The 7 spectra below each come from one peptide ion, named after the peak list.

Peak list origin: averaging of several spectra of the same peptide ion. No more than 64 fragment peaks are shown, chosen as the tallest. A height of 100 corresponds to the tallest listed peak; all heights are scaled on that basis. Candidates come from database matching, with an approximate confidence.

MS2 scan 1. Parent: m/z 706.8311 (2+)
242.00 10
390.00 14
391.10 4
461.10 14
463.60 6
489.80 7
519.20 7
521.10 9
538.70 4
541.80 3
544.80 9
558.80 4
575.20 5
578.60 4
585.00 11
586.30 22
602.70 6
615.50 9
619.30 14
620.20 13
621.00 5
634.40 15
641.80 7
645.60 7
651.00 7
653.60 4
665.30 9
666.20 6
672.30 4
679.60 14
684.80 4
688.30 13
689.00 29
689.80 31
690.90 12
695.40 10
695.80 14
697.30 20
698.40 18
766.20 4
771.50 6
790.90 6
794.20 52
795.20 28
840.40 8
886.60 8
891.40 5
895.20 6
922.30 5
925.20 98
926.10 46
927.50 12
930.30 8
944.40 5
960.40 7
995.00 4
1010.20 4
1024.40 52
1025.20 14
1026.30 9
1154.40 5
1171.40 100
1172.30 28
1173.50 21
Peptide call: IQFVMC(cam)DDGSLK [near certain, 99%]
Modifications: carbamidomethylation on C6
Formula: C60H97N15O20S2
Explained intensity: 50%
Species: Escherichia coli
Annotated peaks:
242.00 10 b_2
390.00 14 unassigned
391.10 4 unassigned
461.10 14 unassigned
463.60 6 unassigned
489.80 7 unassigned
519.20 7 y_5
521.10 9 unassigned
538.70 4 unassigned
541.80 3 unassigned
544.80 9 unassigned
558.80 4 unassigned
575.20 5 unassigned
578.60 4 unassigned
585.00 11 unassigned
586.30 22 y_10++
602.70 6 unassigned
615.50 9 unassigned
619.30 14 b_5
620.20 13 unassigned
621.00 5 unassigned
634.40 15 y_6
641.80 7 unassigned
645.60 7 unassigned
651.00 7 unassigned
653.60 4 unassigned
665.30 9 unassigned
666.20 6 unassigned
672.30 4 unassigned
679.60 14 unassigned
684.80 4 unassigned
688.30 13 unassigned
689.00 29 unassigned
689.80 31 unassigned
690.90 12 unassigned
695.40 10 unassigned
695.80 14 unassigned
697.30 20 unassigned
698.40 18 unassigned
766.20 4 unassigned
771.50 6 unassigned
790.90 6 unassigned
794.20 52 y_7
795.20 28 y_7 isotope
840.40 8 unassigned
886.60 8 unassigned
891.40 5 unassigned
895.20 6 unassigned
922.30 5 unassigned
925.20 98 y_8
926.10 46 y_8 isotope
927.50 12 unassigned
930.30 8 unassigned
944.40 5 unassigned
960.40 7 unassigned
995.00 4 unassigned
1010.20 4 unassigned
1024.40 52 y_9
1025.20 14 unassigned
1026.30 9 unassigned
1154.40 5 y_10-NH3
1171.40 100 y_10
1172.30 28 y_10 isotope
1173.50 21 unassigned

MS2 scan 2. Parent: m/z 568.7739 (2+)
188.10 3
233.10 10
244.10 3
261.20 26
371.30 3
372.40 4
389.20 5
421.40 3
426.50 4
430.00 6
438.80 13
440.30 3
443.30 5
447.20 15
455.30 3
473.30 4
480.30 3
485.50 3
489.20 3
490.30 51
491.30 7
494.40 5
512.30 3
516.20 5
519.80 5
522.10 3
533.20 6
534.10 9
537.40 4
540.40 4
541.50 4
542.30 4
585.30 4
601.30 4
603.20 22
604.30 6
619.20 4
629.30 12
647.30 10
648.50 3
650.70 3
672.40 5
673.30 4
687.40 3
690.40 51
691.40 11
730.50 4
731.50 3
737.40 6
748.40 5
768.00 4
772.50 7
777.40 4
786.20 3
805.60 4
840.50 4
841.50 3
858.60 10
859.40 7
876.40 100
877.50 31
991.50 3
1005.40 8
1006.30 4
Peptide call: MEWSLTQNK [near certain, 99%]
Modifications: none
Formula: C49H77N13O16S
Explained intensity: 65%
Species: Escherichia coli
Annotated peaks:
188.10 3 unassigned
233.10 10 a_2
244.10 3 unassigned
261.20 26 y_2 or b_2
371.30 3 y_3-H2O
372.40 4 unassigned
389.20 5 y_3
421.40 3 unassigned
426.50 4 unassigned
430.00 6 unassigned
438.80 13 y_7++
440.30 3 unassigned
443.30 5 unassigned
447.20 15 b_3
455.30 3 unassigned
473.30 4 y_4-NH3
480.30 3 unassigned
485.50 3 unassigned
489.20 3 unassigned
490.30 51 y_4
491.30 7 y_4 isotope
494.40 5 unassigned
512.30 3 unassigned
516.20 5 b_4-H2O
519.80 5 unassigned
522.10 3 unassigned
533.20 6 unassigned
534.10 9 b_4
537.40 4 unassigned
540.40 4 unassigned
541.50 4 unassigned
542.30 4 unassigned
585.30 4 y_5-H2O
601.30 4 unassigned
603.20 22 y_5
604.30 6 y_5 isotope
619.20 4 unassigned
629.30 12 b_5-H2O
647.30 10 b_5
648.50 3 unassigned
650.70 3 unassigned
672.40 5 y_6-H2O
673.30 4 unassigned
687.40 3 unassigned
690.40 51 y_6
691.40 11 y_6 isotope
730.50 4 unassigned
731.50 3 unassigned
737.40 6 unassigned
748.40 5 b_6
768.00 4 unassigned
772.50 7 unassigned
777.40 4 unassigned
786.20 3 unassigned
805.60 4 unassigned
840.50 4 unassigned
841.50 3 unassigned
858.60 10 unassigned
859.40 7 unassigned
876.40 100 y_7 or b_7
877.50 31 unassigned
991.50 3 unassigned
1005.40 8 unassigned
1006.30 4 unassigned

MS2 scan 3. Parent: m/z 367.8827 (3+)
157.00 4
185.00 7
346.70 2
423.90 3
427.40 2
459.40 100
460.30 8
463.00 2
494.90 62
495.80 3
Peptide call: IAALM(ox)DKPVK [very likely, 90%]
Modifications: oxidation on M5
Formula: C49H88N12O14S
Explained intensity: 91%
Species: Escherichia coli
Annotated peaks:
157.00 4 a_2
185.00 7 b_2
346.70 2 unassigned
423.90 3 y_7++
427.40 2 unassigned
459.40 100 y_8++
460.30 8 unassigned
463.00 2 unassigned
494.90 62 y_9++
495.80 3 unassigned

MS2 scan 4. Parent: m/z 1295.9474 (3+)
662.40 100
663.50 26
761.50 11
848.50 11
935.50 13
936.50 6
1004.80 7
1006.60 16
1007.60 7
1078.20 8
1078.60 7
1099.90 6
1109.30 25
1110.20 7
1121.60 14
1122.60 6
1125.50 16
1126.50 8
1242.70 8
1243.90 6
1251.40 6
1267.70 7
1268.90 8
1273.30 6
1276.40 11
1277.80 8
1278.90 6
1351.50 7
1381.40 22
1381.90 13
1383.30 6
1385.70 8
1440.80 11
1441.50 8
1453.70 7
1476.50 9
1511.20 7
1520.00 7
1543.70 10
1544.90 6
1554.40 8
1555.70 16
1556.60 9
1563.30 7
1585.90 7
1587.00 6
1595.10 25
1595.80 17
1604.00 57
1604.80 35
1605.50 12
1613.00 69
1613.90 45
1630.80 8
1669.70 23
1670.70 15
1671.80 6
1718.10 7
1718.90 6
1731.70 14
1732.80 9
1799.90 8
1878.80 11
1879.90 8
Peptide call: KTLVYC(cam)SEGSPEGFNPQLFTSGTTYDASSVPLYNR [very likely, 90%]
Modifications: carbamidomethylation on C6
Formula: C172H257N43O58S
Explained intensity: 67%
Species: Escherichia coli
Annotated peaks:
662.40 100 y_5
663.50 26 y_5 isotope
761.50 11 y_6
848.50 11 y_7
935.50 13 y_8
936.50 6 y_8 isotope
1004.80 7 unassigned
1006.60 16 y_9
1007.60 7 y_9 isotope
1078.20 8 b_19++
1078.60 7 unassigned
1099.90 6 unassigned
1109.30 25 y_20++
1110.20 7 unassigned
1121.60 14 y_10
1122.60 6 y_10 isotope
1125.50 16 b_10
1126.50 8 b_10 isotope
1242.70 8 unassigned
1243.90 6 unassigned
1251.40 6 unassigned
1267.70 7 y_11-NH3
1268.90 8 unassigned
1273.30 6 unassigned
1276.40 11 unassigned
1277.80 8 unassigned
1278.90 6 unassigned
1351.50 7 b_12
1381.40 22 y_25++
1381.90 13 unassigned
1383.30 6 b_25++
1385.70 8 y_12
1440.80 11 b_26++
1441.50 8 unassigned
1453.70 7 unassigned
1476.50 9 b_27++
1511.20 7 unassigned
1520.00 7 unassigned
1543.70 10 y_14
1544.90 6 unassigned
1554.40 8 b_29-H2O++
1555.70 16 b_14
1556.60 9 b_14 isotope
1563.30 7 b_29++
1585.90 7 unassigned
1587.00 6 unassigned
1595.10 25 unassigned
1595.80 17 unassigned
1604.00 57 b_30-H2O++
1604.80 35 unassigned
1605.50 12 unassigned
1613.00 69 b_30++
1613.90 45 unassigned
1630.80 8 y_15
1669.70 23 b_15
1670.70 15 b_15 isotope
1671.80 6 unassigned
1718.10 7 b_32++
1718.90 6 unassigned
1731.70 14 y_16
1732.80 9 y_16 isotope
1799.90 8 unassigned
1878.80 11 y_17
1879.90 8 y_17 isotope

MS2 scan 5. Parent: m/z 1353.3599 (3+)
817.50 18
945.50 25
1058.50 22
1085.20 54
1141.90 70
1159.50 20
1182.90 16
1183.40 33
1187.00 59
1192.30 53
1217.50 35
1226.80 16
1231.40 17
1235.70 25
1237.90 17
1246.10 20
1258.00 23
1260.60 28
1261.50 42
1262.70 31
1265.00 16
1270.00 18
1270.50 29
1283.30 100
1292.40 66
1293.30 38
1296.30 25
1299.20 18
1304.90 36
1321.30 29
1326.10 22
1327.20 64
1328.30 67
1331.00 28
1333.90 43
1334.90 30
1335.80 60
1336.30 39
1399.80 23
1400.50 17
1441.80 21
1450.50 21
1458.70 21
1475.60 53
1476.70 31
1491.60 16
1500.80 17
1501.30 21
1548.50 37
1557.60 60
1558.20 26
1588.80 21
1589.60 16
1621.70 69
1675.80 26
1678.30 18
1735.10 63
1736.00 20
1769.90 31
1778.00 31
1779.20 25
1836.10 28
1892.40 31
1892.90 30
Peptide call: LSAC(cam)HNVLFTGHQAFLTAEALTSISQTTLQNLSNLEK [very likely, 90%]
Modifications: carbamidomethylation on C4
Formula: C177H285N49O58S
Explained intensity: 53%
Species: Escherichia coli
Annotated peaks:
817.50 18 y_7
945.50 25 y_8
1058.50 22 y_9
1085.20 54 b_20++
1141.90 70 b_21++
1159.50 20 y_10
1182.90 16 unassigned
1183.40 33 unassigned
1187.00 59 unassigned
1192.30 53 b_22++
1217.50 35 unassigned
1226.80 16 b_23-H2O++
1231.40 17 unassigned
1235.70 25 b_23++
1237.90 17 unassigned
1246.10 20 unassigned
1258.00 23 unassigned
1260.60 28 y_11
1261.50 42 y_23++
1262.70 31 unassigned
1265.00 16 unassigned
1270.00 18 unassigned
1270.50 29 unassigned
1283.30 100 b_24-H2O++
1292.40 66 b_24++
1293.30 38 unassigned
1296.30 25 unassigned
1299.20 18 unassigned
1304.90 36 b_36+++
1321.30 29 unassigned
1326.10 22 unassigned
1327.20 64 unassigned
1328.30 67 unassigned
1331.00 28 unassigned
1333.90 43 unassigned
1334.90 30 unassigned
1335.80 60 b_25++
1336.30 39 unassigned
1399.80 23 b_26++
1400.50 17 unassigned
1441.80 21 unassigned
1450.50 21 b_27++
1458.70 21 y_13-NH3 or y_27++
1475.60 53 y_13
1476.70 31 y_13 isotope
1491.60 16 unassigned
1500.80 17 b_28++
1501.30 21 unassigned
1548.50 37 b_29-H2O++
1557.60 60 b_29++
1558.20 26 unassigned
1588.80 21 y_14
1589.60 16 unassigned
1621.70 69 b_30++
1675.80 26 y_15
1678.30 18 b_31++
1735.10 63 b_32++
1736.00 20 unassigned
1769.90 31 unassigned
1778.00 31 unassigned
1779.20 25 unassigned
1836.10 28 unassigned
1892.40 31 b_35++
1892.90 30 unassigned

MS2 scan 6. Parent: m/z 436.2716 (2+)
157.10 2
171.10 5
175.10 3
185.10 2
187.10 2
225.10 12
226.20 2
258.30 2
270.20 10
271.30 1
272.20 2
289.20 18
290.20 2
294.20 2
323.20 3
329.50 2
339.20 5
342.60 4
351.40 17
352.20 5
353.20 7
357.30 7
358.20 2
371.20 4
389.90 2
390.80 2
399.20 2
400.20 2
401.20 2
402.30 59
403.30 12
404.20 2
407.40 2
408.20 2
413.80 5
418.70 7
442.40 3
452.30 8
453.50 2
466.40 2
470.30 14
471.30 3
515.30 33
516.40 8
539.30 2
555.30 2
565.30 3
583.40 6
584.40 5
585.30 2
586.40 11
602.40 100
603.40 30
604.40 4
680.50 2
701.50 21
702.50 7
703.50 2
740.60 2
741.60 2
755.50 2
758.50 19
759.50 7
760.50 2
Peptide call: LGVSLLNR [near certain, 99%]
Modifications: none
Formula: C38H70N12O11
Explained intensity: 76%
Species: Escherichia coli
Annotated peaks:
157.10 2 unassigned
171.10 5 b_2
175.10 3 y_1
185.10 2 unassigned
187.10 2 unassigned
225.10 12 unassigned
226.20 2 unassigned
258.30 2 unassigned
270.20 10 b_3
271.30 1 unassigned
272.20 2 y_2-NH3
289.20 18 y_2
290.20 2 unassigned
294.20 2 unassigned
323.20 3 unassigned
329.50 2 unassigned
339.20 5 b_4-H2O
342.60 4 unassigned
351.40 17 y_6++
352.20 5 unassigned
353.20 7 unassigned
357.30 7 b_4
358.20 2 b_4 isotope
371.20 4 unassigned
389.90 2 unassigned
390.80 2 unassigned
399.20 2 unassigned
400.20 2 unassigned
401.20 2 unassigned
402.30 59 y_3
403.30 12 y_3 isotope
404.20 2 unassigned
407.40 2 unassigned
408.20 2 unassigned
413.80 5 unassigned
418.70 7 unassigned
442.40 3 unassigned
452.30 8 b_5-H2O
453.50 2 unassigned
466.40 2 unassigned
470.30 14 b_5
471.30 3 b_5 isotope
515.30 33 y_4
516.40 8 y_4 isotope
539.30 2 unassigned
555.30 2 unassigned
565.30 3 unassigned
583.40 6 b_6
584.40 5 unassigned
585.30 2 unassigned
586.40 11 unassigned
602.40 100 y_5
603.40 30 y_5 isotope
604.40 4 unassigned
680.50 2 b_7-NH3
701.50 21 y_6
702.50 7 y_6 isotope
703.50 2 unassigned
740.60 2 unassigned
741.60 2 unassigned
755.50 2 unassigned
758.50 19 y_7
759.50 7 y_7 isotope
760.50 2 unassigned

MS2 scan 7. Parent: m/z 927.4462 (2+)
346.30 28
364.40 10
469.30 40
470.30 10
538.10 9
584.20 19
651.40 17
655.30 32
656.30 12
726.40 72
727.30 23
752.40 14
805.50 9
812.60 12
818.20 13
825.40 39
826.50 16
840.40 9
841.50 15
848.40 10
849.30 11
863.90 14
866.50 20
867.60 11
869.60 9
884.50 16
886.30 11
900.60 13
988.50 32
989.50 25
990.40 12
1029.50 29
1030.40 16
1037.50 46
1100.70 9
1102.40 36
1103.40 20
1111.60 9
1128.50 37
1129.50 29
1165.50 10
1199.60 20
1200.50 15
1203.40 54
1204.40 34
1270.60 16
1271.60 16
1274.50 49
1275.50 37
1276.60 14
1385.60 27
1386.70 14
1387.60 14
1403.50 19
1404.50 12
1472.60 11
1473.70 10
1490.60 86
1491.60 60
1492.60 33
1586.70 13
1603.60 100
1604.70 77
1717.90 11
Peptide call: HLISEATNYVAADYMR [near certain, 99%]
Modifications: none
Formula: C81H124N22O26S
Explained intensity: 82%
Species: Escherichia coli
Annotated peaks:
346.30 28 b_3-H2O
364.40 10 unassigned
469.30 40 y_3
470.30 10 y_3 isotope
538.10 9 unassigned
584.20 19 y_4
651.40 17 b_6
655.30 32 y_5
656.30 12 y_5 isotope
726.40 72 y_6
727.30 23 y_6 isotope
752.40 14 b_7
805.50 9 unassigned
812.60 12 unassigned
818.20 13 unassigned
825.40 39 y_7
826.50 16 y_7 isotope
840.40 9 b_15++
841.50 15 unassigned
848.40 10 b_8-H2O
849.30 11 b_8-NH3
863.90 14 unassigned
866.50 20 b_8
867.60 11 b_8 isotope
869.60 9 unassigned
884.50 16 unassigned
886.30 11 unassigned
900.60 13 unassigned
988.50 32 y_8
989.50 25 y_8 isotope
990.40 12 unassigned
1029.50 29 b_9
1030.40 16 b_9 isotope
1037.50 46 unassigned
1100.70 9 unassigned
1102.40 36 y_9
1103.40 20 y_9 isotope
1111.60 9 b_10-NH3
1128.50 37 b_10
1129.50 29 b_10 isotope
1165.50 10 unassigned
1199.60 20 b_11
1200.50 15 b_11 isotope
1203.40 54 y_10
1204.40 34 y_10 isotope
1270.60 16 b_12
1271.60 16 b_12 isotope
1274.50 49 y_11
1275.50 37 y_11 isotope
1276.60 14 unassigned
1385.60 27 b_13
1386.70 14 b_13 isotope
1387.60 14 unassigned
1403.50 19 y_12
1404.50 12 y_12 isotope
1472.60 11 y_13-H2O
1473.70 10 y_13-H2O isotope
1490.60 86 y_13
1491.60 60 y_13 isotope
1492.60 33 unassigned
1586.70 13 y_14-NH3
1603.60 100 y_14
1604.70 77 y_14 isotope
1717.90 11 unassigned

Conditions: The biological material was derived from Escherichia coli. Peptide fragmentation: CID. Fragments were measured at unit resolution, so match them within 0.5 m/z.